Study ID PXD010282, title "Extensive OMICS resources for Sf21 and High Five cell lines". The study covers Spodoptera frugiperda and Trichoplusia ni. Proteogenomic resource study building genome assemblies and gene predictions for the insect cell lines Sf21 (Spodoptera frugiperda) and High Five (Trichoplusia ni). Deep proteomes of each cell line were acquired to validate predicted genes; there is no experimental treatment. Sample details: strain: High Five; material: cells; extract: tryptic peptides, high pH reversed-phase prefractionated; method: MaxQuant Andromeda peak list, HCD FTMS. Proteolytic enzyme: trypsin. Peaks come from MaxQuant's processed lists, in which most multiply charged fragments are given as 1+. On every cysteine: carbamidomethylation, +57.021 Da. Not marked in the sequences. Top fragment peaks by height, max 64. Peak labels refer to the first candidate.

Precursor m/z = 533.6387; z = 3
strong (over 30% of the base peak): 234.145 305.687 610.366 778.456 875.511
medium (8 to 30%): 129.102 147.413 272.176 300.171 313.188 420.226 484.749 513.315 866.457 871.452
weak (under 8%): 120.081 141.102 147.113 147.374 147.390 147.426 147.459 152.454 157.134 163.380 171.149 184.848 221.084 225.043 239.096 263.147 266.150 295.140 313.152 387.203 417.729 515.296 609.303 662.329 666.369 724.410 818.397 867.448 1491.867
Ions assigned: y2+ 272.176, y5+ 513.315, y6+ 610.366, y6++ 305.687, y8+ 778.456, y9+ 875.511, b3+ 313.188, b7+ 724.410, a2+ 157.134, int PPA 266.150, int PSQ-H2O 295.140, int PSQ 313.152
Possible peptides: {"ALQVPSQPPAPAVAPR": 0.90}
Modified residues: none | Elemental formula: C72H119N21O20 | Theoretical neutral mass: 1597.8940 Da | Error: +0.2 ppm | Bond coverage: 6 of 15 | Neutral mass: 1597.894 Da